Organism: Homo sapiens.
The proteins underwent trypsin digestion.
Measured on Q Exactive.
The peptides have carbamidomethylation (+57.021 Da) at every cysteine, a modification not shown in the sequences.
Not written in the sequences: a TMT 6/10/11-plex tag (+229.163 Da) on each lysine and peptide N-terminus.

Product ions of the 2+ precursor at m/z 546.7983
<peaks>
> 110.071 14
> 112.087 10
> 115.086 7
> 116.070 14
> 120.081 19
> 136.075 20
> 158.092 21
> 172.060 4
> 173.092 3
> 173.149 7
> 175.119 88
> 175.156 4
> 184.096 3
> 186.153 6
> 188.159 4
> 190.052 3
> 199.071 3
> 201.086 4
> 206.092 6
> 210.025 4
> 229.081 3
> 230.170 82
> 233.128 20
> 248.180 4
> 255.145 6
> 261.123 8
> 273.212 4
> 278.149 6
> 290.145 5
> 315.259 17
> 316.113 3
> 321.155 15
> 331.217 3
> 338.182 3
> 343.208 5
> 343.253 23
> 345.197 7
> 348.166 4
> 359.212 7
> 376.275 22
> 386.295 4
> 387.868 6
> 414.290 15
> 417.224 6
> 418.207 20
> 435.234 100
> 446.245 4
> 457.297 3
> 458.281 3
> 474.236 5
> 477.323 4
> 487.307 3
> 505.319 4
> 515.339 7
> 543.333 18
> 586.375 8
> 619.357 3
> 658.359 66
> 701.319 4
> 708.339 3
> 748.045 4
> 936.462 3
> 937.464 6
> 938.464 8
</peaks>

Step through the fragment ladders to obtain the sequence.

Given a precursor m/z of 546.7983 and a charge of 2+, the neutral mass equals 1091.582 Da.

y ladder as read from the C-terminus, with water plus a proton (19.018) as the base:
y1 175.119: +156.101 = R
y2 338.182: +163.063 = Y
y3 435.234: +97.052 = P
End of the y ladder to MH+: 657.36 = an open gap

The b series goes from the N-terminus, and its starting value is a proton (1.007):
b1 343.253: +342.246 = L/I with the terminal +229.16
b2 414.290: +71.037 = A
b3 543.333: +129.043 = a gap consistent with E
b4 658.359: +115.026 = D
Between the last b ion and the whole peptide (MH+ - H2O): 416.22 = an open gap

These steps get as far as LA<gap 129.043>DPYR, leaving the gaps open. I and L are not distinguished.

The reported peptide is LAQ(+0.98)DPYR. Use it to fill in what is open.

Q(+0.98) weighs 129.043, for the gap of 129.043.
Peptide mass: 1091.581 Da (calculated).

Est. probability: 99%
Marked peaks: 112.087 is imm(R-NH3), 136.075 is imm(Y), 158.092 is y1-NH3, 173.092 is int AQ(+0.98)-CO, 175.119 is y1, 201.086 is int AQ(+0.98), 230.170 is intact tag, 233.128 is int PY-CO, 261.123 is int PY, 315.259 is a1, 316.113 is int AQ(+0.98)D, 321.155 is y2-NH3, 338.182 is y2, 343.253 is b1, 386.295 is a2, 414.290 is b2, 417.224 is y3-H2O, 418.207 is y3-NH3, 435.234 is y3, 515.339 is a3, 543.333 is b3, 658.359 is b4